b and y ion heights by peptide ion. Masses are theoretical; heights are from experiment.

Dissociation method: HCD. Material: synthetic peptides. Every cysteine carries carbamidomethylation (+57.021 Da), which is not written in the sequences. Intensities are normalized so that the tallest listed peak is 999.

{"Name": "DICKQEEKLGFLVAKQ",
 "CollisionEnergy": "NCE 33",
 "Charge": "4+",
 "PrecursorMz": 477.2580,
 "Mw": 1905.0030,
 "msms": [[147.076, 799, "y1"], [223.142, 192, "y4++"], [229.118, 388, "b2"], [275.171, 624, "y2"], [279.684, 32, "y5++"], [346.208, 999, "y3"], [389.149, 109, "b3"], [445.277, 833, "y4"], [450.224, 84, "b11+++"], [558.361, 97, "y5"], [559.971, 223, "y14+++"], [572.787, 54, "b9++"], [601.298, 146, "b10++"], [645.302, 67, "b5"], [674.832, 101, "b11++"], [705.429, 46, "y6"], [731.374, 44, "b12++"], [762.451, 106, "y7"], [774.345, 70, "b6"], [903.388, 105, "b7"], [1031.483, 36, "b8"]]}

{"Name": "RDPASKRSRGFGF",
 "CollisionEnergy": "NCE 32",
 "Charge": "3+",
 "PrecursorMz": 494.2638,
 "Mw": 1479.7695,
 "msms": [[166.086, 150, "y1"], [223.108, 84, "y2"], [272.135, 495, "b2"], [369.188, 23, "b3"], [406.230, 37, "b7++"], [413.720, 21, "y7++"], [440.225, 55, "b4"], [477.767, 20, "y8++"], [527.257, 26, "b5"], [605.328, 999, "y11++"], [662.841, 36, "y12++"], [670.331, 49, "y6"]]}

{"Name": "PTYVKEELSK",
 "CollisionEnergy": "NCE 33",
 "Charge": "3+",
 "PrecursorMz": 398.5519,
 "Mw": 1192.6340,
 "msms": [[147.113, 630, "y1"], [199.108, 594, "b2"], [234.145, 929, "y2"], [347.229, 403, "y3"], [362.171, 450, "b3"], [367.208, 192, "y6++"], [416.742, 323, "y7++"], [424.213, 45, "b7++"], [461.239, 202, "b4"], [476.271, 331, "y4"], [498.274, 380, "y8++"], [548.798, 487, "y9++"], [605.314, 850, "y5"], [733.409, 999, "y6"], [832.477, 646, "y7"], [995.541, 80, "y8"]]}

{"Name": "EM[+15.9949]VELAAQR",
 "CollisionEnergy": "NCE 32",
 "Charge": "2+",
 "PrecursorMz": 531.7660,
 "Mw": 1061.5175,
 "msms": [[175.119, 128, "y1"], [223.130, 3, "y4++"], [277.085, 300, "b2"], [303.178, 92, "y2"], [374.215, 331, "y3"], [376.154, 77, "b3"], [393.727, 10, "y7++"], [445.252, 793, "y4"], [467.245, 21, "y8++"], [505.196, 26, "b4"], [558.336, 849, "y5"], [687.378, 999, "y6"], [786.447, 975, "y7"], [933.482, 6, "y8"]]}

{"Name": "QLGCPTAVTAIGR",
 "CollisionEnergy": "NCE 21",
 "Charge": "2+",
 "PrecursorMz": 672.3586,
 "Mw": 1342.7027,
 "msms": [[175.119, 19, "y1"], [232.140, 166, "y2"], [242.150, 261, "b2"], [299.171, 240, "b3"], [345.224, 66, "y3"], [416.262, 64, "y4"], [443.261, 273, "y9++"], [459.202, 325, "b4"], [517.309, 240, "y5"], [523.277, 77, "y10++"], [551.787, 28, "y11++"], [556.255, 14, "b5"], [608.329, 44, "y12++"], [616.378, 148, "y6"], [657.302, 13, "b6"], [687.415, 134, "y7"], [728.340, 20, "b7"], [788.462, 37, "y8"], [827.408, 207, "b8"], [885.515, 999, "y9"], [928.456, 8, "b9"], [999.493, 14, "b10"], [1045.546, 58, "y10"], [1102.567, 299, "y11"], [1112.577, 23, "b11"], [1169.598, 4, "b12"], [1215.651, 6, "y12"]]}

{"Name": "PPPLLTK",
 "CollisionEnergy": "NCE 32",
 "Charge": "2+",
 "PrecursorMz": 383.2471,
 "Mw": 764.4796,
 "msms": [[147.113, 489, "y1"], [195.113, 169, "b2"], [248.160, 227, "y2"], [286.194, 136, "y5++"], [334.721, 882, "y6++"], [361.245, 196, "y3"], [405.250, 188, "b4"], [474.329, 69, "y4"], [518.334, 141, "b5"], [571.381, 802, "y5"], [668.434, 999, "y6"]]}

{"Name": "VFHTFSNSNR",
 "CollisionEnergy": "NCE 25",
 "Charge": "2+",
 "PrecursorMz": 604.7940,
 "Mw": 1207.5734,
 "msms": [[247.144, 35, "b2"], [384.203, 195, "b3"], [481.726, 999, "y8++"], [485.251, 37, "b4"], [555.260, 206, "y9++"], [577.269, 115, "y5"], [724.337, 215, "y6"], [825.385, 369, "y7"], [962.444, 197, "y8"]]}

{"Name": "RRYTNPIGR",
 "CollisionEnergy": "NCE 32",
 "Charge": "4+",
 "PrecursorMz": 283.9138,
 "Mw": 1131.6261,
 "msms": [[157.108, 158, "b2++"], [175.119, 498, "y1"], [232.140, 999, "y2"], [238.640, 71, "b3++"], [289.164, 123, "b4++"], [345.224, 251, "y3"], [346.185, 571, "b5++"]]}

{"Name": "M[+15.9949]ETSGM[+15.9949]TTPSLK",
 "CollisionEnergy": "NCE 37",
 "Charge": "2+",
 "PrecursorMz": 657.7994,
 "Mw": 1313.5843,
 "msms": [[147.113, 133, "y1"], [260.197, 131, "y2"], [277.085, 387, "b2"], [347.229, 95, "y3"], [378.133, 93, "b3"], [397.210, 5, "y7++"], [444.282, 999, "y4"], [465.165, 4, "b4"], [522.186, 13, "b5"], [545.329, 137, "y5"], [646.377, 144, "y6"], [669.222, 6, "b6"], [770.270, 4, "b7"], [793.412, 36, "y7"], [850.434, 95, "y8"], [937.466, 129, "y9"], [1038.514, 90, "y10"], [1167.556, 11, "y11"]]}

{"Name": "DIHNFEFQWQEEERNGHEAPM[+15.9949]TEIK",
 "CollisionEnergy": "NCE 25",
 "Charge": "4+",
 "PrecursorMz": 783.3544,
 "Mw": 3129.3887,
 "msms": [[147.113, 283, "y1"], [229.118, 172, "b2"], [260.197, 777, "y2"], [366.177, 777, "b3"], [367.691, 291, "y6++"], [466.898, 201, "y12+++"], [480.220, 356, "b4"], [516.233, 133, "b8++"], [609.272, 165, "b9++"], [627.289, 332, "b5"], [638.627, 303, "y16+++"], [700.653, 387, "y17+++"], [732.988, 265, "b17+++"], [734.375, 839, "y6"], [756.331, 768, "b6"], [764.365, 499, "y13++"], [776.002, 655, "b18+++"], [792.362, 374, "y19+++"], [799.681, 846, "b19+++"], [805.412, 525, "y7"], [828.886, 284, "y14++"], [835.376, 231, "y20+++"], [884.399, 671, "y21+++"], [893.407, 913, "y15++"], [903.400, 348, "b7"], [922.414, 999, "y22+++"], [934.455, 276, "y8"], [957.437, 741, "y16++"], [957.740, 461, "b23+++"], [968.100, 484, "y23+++"], [1031.458, 926, "b8"], [1050.476, 748, "y17++"]]}

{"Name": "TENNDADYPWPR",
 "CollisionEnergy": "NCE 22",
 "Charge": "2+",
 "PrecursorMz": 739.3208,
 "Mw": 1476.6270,
 "msms": [[175.119, 65, "y1"], [231.098, 350, "b2"], [272.172, 584, "y2"], [345.140, 91, "b3"], [458.251, 114, "y3"], [459.183, 88, "b4"], [555.304, 999, "y4"], [567.254, 15, "y9++"], [574.210, 185, "b5"], [624.276, 394, "y10++"], [645.247, 70, "b6"], [688.797, 43, "y11++"], [718.367, 506, "y5"], [760.274, 219, "b7"], [833.394, 333, "y6"], [904.431, 312, "y7"], [923.338, 168, "b8"], [1019.458, 211, "y8"], [1133.501, 156, "y9"], [1206.470, 107, "b10"], [1247.544, 299, "y10"], [1303.523, 7, "b11"]]}

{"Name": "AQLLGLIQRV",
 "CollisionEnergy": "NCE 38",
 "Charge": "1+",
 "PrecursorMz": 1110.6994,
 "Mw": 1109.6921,
 "msms": [[200.103, 999, "b2"], [274.187, 93, "y2"], [313.187, 697, "b3"], [402.246, 102, "y3"], [426.271, 83, "b4"], [483.293, 463, "b5"], [515.330, 52, "y4"], [596.377, 285, "b6"], [628.414, 31, "y5"], [685.436, 75, "y6"], [709.461, 49, "b7"], [798.520, 40, "y7"], [911.604, 49, "y8"], [993.620, 104, "b9"]]}

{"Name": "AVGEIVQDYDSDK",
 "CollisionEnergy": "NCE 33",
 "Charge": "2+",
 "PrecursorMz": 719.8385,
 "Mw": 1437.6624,
 "msms": [[147.113, 119, "y1"], [171.113, 910, "b2"], [228.134, 592, "b3"], [262.140, 131, "y2"], [349.172, 433, "y3"], [357.177, 673, "b4"], [435.677, 15, "y7++"], [464.199, 339, "y4"], [470.261, 178, "b5"], [485.212, 30, "y8++"], [541.754, 11, "y9++"], [569.329, 29, "b6"], [627.262, 504, "y5"], [697.388, 9, "b7"], [742.289, 520, "y6"], [812.415, 5, "b8"], [870.348, 507, "y7"], [969.416, 999, "y8"], [1082.500, 454, "y9"], [1211.543, 62, "y10"], [1268.564, 562, "y11"], [1367.633, 4, "y12"]]}

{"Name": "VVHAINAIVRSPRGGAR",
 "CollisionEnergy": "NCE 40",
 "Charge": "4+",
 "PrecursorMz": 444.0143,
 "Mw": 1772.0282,
 "msms": [[175.119, 334, "y1"], [199.144, 38, "b2"], [246.156, 9, "y2"], [303.178, 20, "y3"], [307.180, 57, "y6++"], [319.190, 12, "y9+++"], [336.203, 90, "b3"], [350.696, 70, "y7++"], [356.884, 23, "y10+++"], [360.199, 116, "y4"], [380.563, 32, "y11+++"], [407.240, 26, "b4"], [418.578, 98, "y12+++"], [456.272, 387, "y13+++"], [478.281, 27, "y9++"], [479.951, 999, "y14+++"], [516.300, 17, "y5"], [525.638, 196, "y15+++"], [534.823, 23, "y10++"], [570.341, 45, "y11++"], [613.353, 42, "y6"], [627.363, 116, "y12++"], [683.905, 69, "y13++"], [700.385, 21, "y7"], [719.423, 73, "y14++"]]}